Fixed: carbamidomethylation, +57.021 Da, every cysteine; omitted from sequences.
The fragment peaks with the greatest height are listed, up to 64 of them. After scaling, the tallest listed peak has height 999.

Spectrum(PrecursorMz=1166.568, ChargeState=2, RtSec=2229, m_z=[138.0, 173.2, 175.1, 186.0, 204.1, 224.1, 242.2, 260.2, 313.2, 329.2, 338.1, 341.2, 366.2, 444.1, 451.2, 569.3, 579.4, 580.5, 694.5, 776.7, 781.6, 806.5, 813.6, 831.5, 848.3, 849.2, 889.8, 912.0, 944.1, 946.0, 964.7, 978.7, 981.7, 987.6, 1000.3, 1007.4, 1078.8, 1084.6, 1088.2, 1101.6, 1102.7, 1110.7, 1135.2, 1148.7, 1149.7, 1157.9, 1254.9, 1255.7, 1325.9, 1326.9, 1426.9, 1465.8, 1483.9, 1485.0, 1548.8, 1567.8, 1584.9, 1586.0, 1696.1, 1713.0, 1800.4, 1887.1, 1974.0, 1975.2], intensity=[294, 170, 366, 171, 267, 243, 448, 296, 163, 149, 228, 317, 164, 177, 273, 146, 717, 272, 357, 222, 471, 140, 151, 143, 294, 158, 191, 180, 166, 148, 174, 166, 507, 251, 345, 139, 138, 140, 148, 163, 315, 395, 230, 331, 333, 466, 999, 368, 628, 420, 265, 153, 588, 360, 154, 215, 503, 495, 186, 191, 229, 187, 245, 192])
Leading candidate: ASTVSSSQTGTAGSESISDKIYR, 99%
Modified residues: none; Elemental formula: C95H158N28O40; Intensity explained: 67%; Protein: Uncharacterized protein (TGME49_264040, S8F8E7); Residues: 50-72; Residues whose order the peaks leave open: A1-T3, G13-S14, S16-I17
Fragment annotation: y1 = 175.1, b3-H2O = 242.2, b3 = 260.2, y2 = 338.1, b4-H2O = 341.2, y3 = 451.2, y4 = 579.4, y4 13C = 580.5, y5 = 694.5, y6 = 781.6, b9-H2O = 831.5, y18++ = 944.1, y8-NH3 = 964.7, y19-H2O++ = 978.7, y8 = 981.7, y19++ = 987.6, b11 = 1007.4, b12 or y21-H2O++ = 1078.8, y9 = 1110.7, prec-H2O++ = 1157.9, y11 = 1254.9, y11 13C = 1255.7, y12 = 1325.9, y12 13C = 1326.9, y13 = 1426.9, y14-H2O = 1465.8, y14 = 1483.9, y14 13C = 1485.0, y15-NH3 = 1567.8, y15 = 1584.9, y15 13C = 1586.0, y16 = 1713.0, y18 = 1887.1, y19 = 1974.0, y19 13C = 1975.2

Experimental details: Origin (species): Toxoplasma gondii. The peptides come from proteins digested with trypsin. Instrument: Orbitrap Eclipse. Expect fragment mass errors of up to 0.5 m/z.